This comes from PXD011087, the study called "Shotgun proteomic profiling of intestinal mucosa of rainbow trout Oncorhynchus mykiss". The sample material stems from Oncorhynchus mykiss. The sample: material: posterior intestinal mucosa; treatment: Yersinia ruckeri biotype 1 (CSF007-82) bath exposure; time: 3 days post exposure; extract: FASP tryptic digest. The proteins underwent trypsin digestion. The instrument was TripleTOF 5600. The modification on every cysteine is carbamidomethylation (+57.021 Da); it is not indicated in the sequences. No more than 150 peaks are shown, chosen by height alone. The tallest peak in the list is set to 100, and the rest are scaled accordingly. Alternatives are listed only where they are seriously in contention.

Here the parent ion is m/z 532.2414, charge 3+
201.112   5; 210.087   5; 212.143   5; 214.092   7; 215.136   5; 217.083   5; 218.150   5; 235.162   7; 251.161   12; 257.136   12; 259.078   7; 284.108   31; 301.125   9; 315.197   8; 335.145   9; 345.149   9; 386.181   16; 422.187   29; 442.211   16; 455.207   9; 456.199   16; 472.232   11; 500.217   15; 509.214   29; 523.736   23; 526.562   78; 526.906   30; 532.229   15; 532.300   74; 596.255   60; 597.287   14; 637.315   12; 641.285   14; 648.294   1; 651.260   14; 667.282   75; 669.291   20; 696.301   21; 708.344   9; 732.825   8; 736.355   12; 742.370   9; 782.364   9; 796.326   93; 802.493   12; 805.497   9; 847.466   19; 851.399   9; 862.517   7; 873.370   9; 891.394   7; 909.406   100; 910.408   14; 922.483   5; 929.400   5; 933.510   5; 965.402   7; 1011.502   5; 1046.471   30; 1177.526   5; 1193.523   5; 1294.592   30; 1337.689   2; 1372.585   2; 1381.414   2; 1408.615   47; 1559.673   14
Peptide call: WNTFHLEASSSCR - very high
PTMs: only the fixed ones
Formula: C68H99N21O22S
Monoisotopic mass: 1593.6994 Da
Mass error: +1.8 ppm
Share of listed intensity explained: 62%
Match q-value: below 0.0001
Residues whose order the peaks leave open: C12-R13
Assignments: 284.108: b2-NH3, 301.125: b2, 335.145: y2, 386.181: internal TFH, 422.187: y3, 455.207: y8²⁺, 456.199: b7-NH3²⁺, 509.214: y4, 523.736: y9²⁺, 526.562: parent-NH3³⁺, 596.255: y5, 667.282: y6, 669.291: b5-NH3, 696.301: y12-NH3²⁺, 782.364: b6-NH3, 796.326: y7, 891.394: y8-H2O, 909.406: y8, 910.408: y8+i, 1046.471: y9, 1193.523: y10, 1294.592: y11, 1408.615: y12